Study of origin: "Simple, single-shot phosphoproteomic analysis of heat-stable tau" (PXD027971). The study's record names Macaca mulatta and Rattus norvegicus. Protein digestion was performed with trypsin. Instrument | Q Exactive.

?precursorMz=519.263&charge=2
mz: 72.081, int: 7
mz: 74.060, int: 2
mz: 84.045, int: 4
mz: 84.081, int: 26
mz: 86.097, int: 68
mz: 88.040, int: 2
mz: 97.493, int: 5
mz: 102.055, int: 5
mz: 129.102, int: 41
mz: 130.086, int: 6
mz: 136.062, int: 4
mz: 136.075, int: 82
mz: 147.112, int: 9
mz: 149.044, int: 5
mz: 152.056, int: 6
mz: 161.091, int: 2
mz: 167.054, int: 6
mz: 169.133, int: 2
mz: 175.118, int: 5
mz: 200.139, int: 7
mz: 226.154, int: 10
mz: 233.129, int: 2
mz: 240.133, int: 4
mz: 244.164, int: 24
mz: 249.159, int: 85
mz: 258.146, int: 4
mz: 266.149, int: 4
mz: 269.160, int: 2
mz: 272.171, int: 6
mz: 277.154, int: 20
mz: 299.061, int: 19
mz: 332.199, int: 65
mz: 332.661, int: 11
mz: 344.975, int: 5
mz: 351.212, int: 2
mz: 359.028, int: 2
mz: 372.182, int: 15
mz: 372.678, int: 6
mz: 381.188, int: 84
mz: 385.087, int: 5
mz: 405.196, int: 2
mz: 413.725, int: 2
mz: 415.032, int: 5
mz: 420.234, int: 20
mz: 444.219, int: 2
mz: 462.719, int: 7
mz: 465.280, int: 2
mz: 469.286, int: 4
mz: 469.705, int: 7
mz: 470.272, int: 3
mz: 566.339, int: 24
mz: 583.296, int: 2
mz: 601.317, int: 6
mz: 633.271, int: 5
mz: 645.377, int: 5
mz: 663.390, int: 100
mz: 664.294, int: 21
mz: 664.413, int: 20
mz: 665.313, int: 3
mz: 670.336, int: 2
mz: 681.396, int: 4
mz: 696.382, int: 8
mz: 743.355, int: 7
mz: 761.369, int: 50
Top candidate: IYPPRS(+79.97)PK
Estimated confidence: 0.99
Mods: phosphorylation on S6
Chemical formula: C45H73N12O14P
Monoisotopic mass: 1036.5107 Da
Matched intensity: 77%
Precursor neutral mass: 1036.511 Da
Order taken from the database: P4-S6
Marked peaks:
663.390	y6-H3PO4
249.159	a2
381.188	y6²⁺
136.075	Y immonium
86.097	L/I immonium
332.199	y6-H3PO4²⁺
761.369	y6
129.102	y1-H2O
84.081	K-NH3 immonium
244.164	y2
566.339	y5-H3PO4
277.154	b2
372.182	y6-H2O²⁺
332.661	y5²⁺
226.154	y2-H2O
147.112	y1
696.382	b6-H3PO4
462.719	y7²⁺
743.355	y6-H2O
130.086	y1-NH3
372.678	y6-NH3²⁺
469.286	y4-H3PO4
470.272	p-H3PO4²⁺
351.212	int. PPR